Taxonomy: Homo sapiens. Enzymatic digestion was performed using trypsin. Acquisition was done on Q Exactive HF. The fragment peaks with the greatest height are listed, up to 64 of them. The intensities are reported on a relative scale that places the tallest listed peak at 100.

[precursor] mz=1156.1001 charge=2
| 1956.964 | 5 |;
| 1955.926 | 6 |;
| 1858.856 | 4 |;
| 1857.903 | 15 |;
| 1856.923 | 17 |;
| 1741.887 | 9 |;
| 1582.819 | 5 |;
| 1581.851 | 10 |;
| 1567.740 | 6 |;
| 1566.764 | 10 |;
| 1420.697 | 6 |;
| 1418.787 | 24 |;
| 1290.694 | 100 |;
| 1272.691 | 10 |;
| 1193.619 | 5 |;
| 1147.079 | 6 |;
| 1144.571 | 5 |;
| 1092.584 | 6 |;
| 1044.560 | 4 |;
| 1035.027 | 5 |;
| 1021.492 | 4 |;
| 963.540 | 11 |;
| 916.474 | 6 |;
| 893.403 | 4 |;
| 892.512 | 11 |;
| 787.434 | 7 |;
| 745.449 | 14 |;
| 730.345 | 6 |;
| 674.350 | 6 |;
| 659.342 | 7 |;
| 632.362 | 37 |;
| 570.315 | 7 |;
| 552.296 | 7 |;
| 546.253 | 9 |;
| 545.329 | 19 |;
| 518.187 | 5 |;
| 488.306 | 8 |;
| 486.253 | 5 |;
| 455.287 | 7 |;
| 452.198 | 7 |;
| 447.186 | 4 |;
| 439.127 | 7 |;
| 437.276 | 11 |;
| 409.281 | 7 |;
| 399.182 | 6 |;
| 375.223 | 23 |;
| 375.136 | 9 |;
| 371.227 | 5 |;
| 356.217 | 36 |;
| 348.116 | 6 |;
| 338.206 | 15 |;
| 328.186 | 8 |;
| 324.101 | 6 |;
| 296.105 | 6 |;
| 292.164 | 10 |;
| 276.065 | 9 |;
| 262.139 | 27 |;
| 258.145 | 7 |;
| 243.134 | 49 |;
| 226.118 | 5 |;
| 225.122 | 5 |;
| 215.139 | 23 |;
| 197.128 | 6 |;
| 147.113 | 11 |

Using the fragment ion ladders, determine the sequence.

The precursor appears at m/z 1156.1001 with charge 2+; its neutral mass is 2310.186 Da.

y series, read from the C-terminus, starting from water plus a proton (19.018):
y1 147.113: +128.095 = K
y2 262.139: +115.026 = D
y3 375.223: +113.084 = L/I
y4 488.306: +113.083 = L/I
y5 545.329: +57.023 = G
y6 632.362: +87.033 = S
y7 745.449: +113.087 = L/I
y8 892.512: +147.063 = F
y9 963.540: +71.028 = A
y10 1092.584: +129.044 = E
y11 1193.619: +101.035 = T
From the last y ion to the intact peptide (MH+): 1117.57 = a gap, left open

Series: b; read from: N-terminus; start: a proton (1.007):
b2 243.134: +242.127 = a gap consistent with E + L/I, or K + N
b3 356.217: +113.083 = L/I
b4 455.287: +99.070 = V
b5 570.315: +115.028 = D
b6 730.345: +160.030 = C(+57.02)
b7 893.403: +163.058 = Y
b8 1021.492: +128.089 = K

The complement of y 1193.619 lies 97.09 from b 1021.492: P

Reading, N- to C-terminus: {242.127}LVDC[Carbamidomethyl]YKPTEAFLSGLLDK (unresolved stretches are given as masses). Any L could be I.

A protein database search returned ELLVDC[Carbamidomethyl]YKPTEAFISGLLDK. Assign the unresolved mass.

The gap of 242.127 is EL, calculated 242.127.
Total: 2310.182 Da calculated, 2310.186 Da from the precursor.

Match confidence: firm
Interpreted peaks: 1290.694 y12 | 243.134 b2 | 632.362 y6 | 356.217 b3 | 262.139 y2 | 1418.787 y13 | 215.139 a2 | 375.223 y3 | 545.329 y5 | 1856.923 y16 | 338.206 b3-H2O | 745.449 y7 | 147.113 y1 | 892.512 y8 | 437.276 b4-H2O | 963.540 y9 | 1581.851 y14 | 1272.691 y12-H2O | 292.164 int(YK) | 1566.764 b13 | 276.065 int(DC[Carbamidomethyl]) | 1741.887 y15 | 546.253 int(PTEAF) | 375.136 int(VDC[Carbamidomethyl]) | 328.186 int(LVD) | 488.306 y4 | 552.296 b5-H2O | 570.315 b5 | 258.145 int(ISG) | 659.342 int(PTEAFI) | 452.198 int(C[Carbamidomethyl]YK) | 439.127 int(DC[Carbamidomethyl]Y) | 455.287 b4 | 324.101 int(C[Carbamidomethyl]Y) | 730.345 b6 | 296.105 int(C[Carbamidomethyl]Y-CO) | 1147.079 precursor-H2O(2+) | 1092.584 y10 | 1193.619 y11 | 225.122 b2-H2O | 1035.027 y18(2+) | 371.227 int(ISGL) | 1021.492 b8 | 893.403 b7